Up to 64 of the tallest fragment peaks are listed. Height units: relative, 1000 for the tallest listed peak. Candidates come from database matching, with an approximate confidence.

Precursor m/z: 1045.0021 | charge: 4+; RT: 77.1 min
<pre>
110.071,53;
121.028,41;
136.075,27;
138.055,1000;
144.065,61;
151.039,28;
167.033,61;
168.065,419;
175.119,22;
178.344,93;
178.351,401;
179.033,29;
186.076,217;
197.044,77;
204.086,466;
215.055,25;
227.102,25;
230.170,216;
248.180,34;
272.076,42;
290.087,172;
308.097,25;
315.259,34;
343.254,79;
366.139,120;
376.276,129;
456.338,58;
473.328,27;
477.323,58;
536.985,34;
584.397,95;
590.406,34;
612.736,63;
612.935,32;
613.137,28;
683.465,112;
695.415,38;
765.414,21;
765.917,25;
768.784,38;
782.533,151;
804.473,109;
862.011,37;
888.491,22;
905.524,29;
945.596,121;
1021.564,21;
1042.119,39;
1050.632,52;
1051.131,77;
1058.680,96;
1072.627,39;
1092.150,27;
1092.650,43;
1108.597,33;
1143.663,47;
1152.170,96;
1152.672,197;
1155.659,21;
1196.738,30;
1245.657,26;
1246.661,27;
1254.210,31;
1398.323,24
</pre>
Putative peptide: (+229.16)-LLQVVYLHSNN(+2074.71)ITK(+229.16) at M+2 (confidence 90%)
Modified residues: a TMT 6/10/11-plex tag on the N-terminus, an N-glycan of composition HexNAc4Hex4NeuGc2 on N11 and a TMT 6/10/11-plex tag on K14; Calculated monoisotopic mass: 4173.9603 Da; Intensity explained: 71%; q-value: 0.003; Observed mass: 4175.979 Da (M+2 peak); Order not shown by the fragments: S9-N11
Peaks accounted for: y(1) at 376.276, y(2) at 477.323, y(3) at 590.406, y(6) at 905.524, y(8) at 1155.659, b(1) at 343.254, b(2) at 456.338, b(3) at 584.397, b(4) at 683.465, b(5) at 782.533, b(6) at 945.596, b(7) at 1058.680, y(6)-NH3 at 888.491, a(1) at 315.259, oxonium HexNAc fragment at 138.055, oxonium HexNAc fragment at 144.065, oxonium HexNAc-2H2O at 168.065, oxonium HexNAc-H2O at 186.076, oxonium HexNAc at 204.086, oxonium NeuGc-H2O at 290.087, oxonium NeuGc at 308.097, oxonium HexHexNAc at 366.139, Y0++ at 1050.632, Y1++ at 1152.170, immonium H at 110.071, immonium Y at 136.075, intact tag at 230.170, Y0++ M+1 at 1051.131, Y1++ M+1 at 1152.672

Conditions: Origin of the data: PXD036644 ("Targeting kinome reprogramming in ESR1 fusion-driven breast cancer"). Species in the dataset: Homo sapiens and Mus musculus. Protein cleavage by trypsin. The fragmentation method was HCD, and the measurements were made on LTQ Orbitrap.